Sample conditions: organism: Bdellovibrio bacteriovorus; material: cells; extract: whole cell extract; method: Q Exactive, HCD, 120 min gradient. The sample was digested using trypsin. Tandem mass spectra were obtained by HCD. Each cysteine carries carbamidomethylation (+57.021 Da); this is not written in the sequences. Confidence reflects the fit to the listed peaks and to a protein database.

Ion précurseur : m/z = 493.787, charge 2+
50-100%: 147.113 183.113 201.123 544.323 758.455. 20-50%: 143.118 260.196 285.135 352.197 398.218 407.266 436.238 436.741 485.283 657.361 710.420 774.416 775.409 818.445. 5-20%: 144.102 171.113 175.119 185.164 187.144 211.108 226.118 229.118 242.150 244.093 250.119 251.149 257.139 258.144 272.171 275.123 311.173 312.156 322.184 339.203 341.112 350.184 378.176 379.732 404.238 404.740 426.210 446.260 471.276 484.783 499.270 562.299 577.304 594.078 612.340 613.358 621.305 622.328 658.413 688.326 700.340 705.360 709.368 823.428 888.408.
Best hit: EVTLHFLK
P(correct): 0.98
Lower-ranked matches: none
Protein: Glutamyl-tRNA(Gln) amidotransferase subunit A (gatA, Q6MRL7)
Species: Bdellovibrio bacteriovorus
Observed mass: 985.559 Da
Labelled peaks: [(147.11, "y1"), (260.20, "y2"), (407.27, "y3"), (544.32, "y4"), (758.46, "y6"), (379.73, "y6 2+"), (229.12, "b2"), (211.11, "b2-H2O"), (312.16, "b3-H2O"), (562.30, "b5-H2O"), (709.37, "b6-H2O"), (201.12, "a2"), (484.78, "p-H2O 2+"), (352.20, "internal TLH"), (398.22, "internal LHF")]